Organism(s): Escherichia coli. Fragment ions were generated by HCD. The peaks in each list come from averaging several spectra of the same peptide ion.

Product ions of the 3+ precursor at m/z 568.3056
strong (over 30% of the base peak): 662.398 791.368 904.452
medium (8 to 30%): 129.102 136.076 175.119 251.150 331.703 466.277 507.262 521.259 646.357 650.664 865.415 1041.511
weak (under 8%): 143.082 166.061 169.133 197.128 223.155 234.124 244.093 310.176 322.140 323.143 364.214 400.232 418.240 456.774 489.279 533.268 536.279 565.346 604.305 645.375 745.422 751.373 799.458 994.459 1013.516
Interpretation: LRDQYDLHPVYKR
Reliability: 0.99
Modified residues: none | Chemical formula: C77H119N23O21 | Intensity explained: 73% | Taxon: Escherichia coli
Peak assignments:
136.076	immonium Y
169.133	int(PV-28)
175.119	y1
197.128	int(PV)
223.155	int(LH-28)
244.093	int(DQ)
251.150	int(LH)
331.703	y5^2
400.232	y6^2
456.774	y7^2
466.277	y3
521.259	b8^2
565.346	y4
645.375	y5-17
662.398	y5
791.368	b6
799.458	y6
904.452	b7
1013.516	a8
1041.511	b8